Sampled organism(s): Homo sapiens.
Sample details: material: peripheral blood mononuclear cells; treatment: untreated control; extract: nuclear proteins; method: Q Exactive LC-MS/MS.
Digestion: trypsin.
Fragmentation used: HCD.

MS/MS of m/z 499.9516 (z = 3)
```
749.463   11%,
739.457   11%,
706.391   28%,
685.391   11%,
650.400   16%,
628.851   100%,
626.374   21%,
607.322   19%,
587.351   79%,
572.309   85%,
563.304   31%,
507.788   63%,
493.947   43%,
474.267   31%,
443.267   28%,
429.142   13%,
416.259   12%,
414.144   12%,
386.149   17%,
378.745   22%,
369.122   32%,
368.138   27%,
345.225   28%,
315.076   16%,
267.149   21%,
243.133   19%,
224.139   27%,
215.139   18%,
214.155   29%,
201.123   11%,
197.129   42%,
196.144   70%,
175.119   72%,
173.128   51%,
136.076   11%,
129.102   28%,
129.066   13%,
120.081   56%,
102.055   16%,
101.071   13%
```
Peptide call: QLLEEELARLQR
Conf.: 0.99
Mods: none; Formula: C64H112N20O21; Monoisotopic mass: 1496.8311 Da; Precursor error: +1.3 ppm; Bond coverage: 8 of 11; Protein: Plectin (PLEC, Q15149); Position in protein: 1867-1878; Taxon: Homo sapiens
What each peak is:
- 101.071: a1
- 102.055: E immonium
- 175.119: y1
- 214.155: a2
- 215.139: int. LE-CO
- 224.139: b2-H2O
- 243.133: int. LE
- 378.745: y6(2+)
- 416.259: y3
- 443.267: y7(2+)
- 493.947: p-H2O(3+)
- 507.788: y8(2+)
- 563.304: y9-H2O(2+)
- 572.309: y9(2+)
- 626.374: y5-NH3
- 628.851: y10(2+)
- 685.391: y11(2+)
- 739.457: y6-NH3